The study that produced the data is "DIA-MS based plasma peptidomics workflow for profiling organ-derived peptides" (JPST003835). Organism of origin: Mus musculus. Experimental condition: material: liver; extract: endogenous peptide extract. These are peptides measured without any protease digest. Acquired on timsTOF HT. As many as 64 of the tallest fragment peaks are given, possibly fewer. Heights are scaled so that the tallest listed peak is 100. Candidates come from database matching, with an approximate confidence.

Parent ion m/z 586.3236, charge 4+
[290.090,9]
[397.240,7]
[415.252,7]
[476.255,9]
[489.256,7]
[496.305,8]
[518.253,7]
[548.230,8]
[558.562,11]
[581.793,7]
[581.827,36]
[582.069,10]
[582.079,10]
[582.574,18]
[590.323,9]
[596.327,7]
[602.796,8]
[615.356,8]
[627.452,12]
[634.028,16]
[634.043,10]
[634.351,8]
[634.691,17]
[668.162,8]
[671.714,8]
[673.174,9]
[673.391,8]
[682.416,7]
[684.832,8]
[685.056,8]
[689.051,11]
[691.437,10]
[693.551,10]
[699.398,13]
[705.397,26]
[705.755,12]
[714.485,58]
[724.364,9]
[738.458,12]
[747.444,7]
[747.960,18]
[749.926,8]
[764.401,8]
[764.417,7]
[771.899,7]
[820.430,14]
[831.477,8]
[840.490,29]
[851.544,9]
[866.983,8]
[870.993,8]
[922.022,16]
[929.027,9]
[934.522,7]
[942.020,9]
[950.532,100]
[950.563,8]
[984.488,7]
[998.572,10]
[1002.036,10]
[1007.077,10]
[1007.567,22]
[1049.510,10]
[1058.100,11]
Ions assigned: 627.452 (y5+); 714.485 (y6+); 851.544 (y7+); 747.444 (y13++); 840.490 (y14++); 922.022 (y15++); 950.532 (y16++); 634.028 (y16+++); 1007.077 (y17++); 671.714 (y17+++); 705.397 (y18+++); 831.477 (y14-H2O++); 942.020 (y16-NH3++); 998.572 (y17-NH3++); 984.488 (b17-NH3++); 581.827 (precursor-H2O++++); 582.069 (precursor-NH3++++); 582.079 (precursor-H2O++++ M+1)
Candidate: PMTLGYWNTRGLTHSIRLLL
Confidence: good
Other contenders: none found
Modified residues: none
Elemental formula: C107H172N30O27S
Precursor mass error: -3.2 ppm
Matched intensity: 46%
Protein's organism: Mus musculus
Neutral mass: 2341.265 Da
Order taken from the database: P1-M2, N8-T13, I16-L20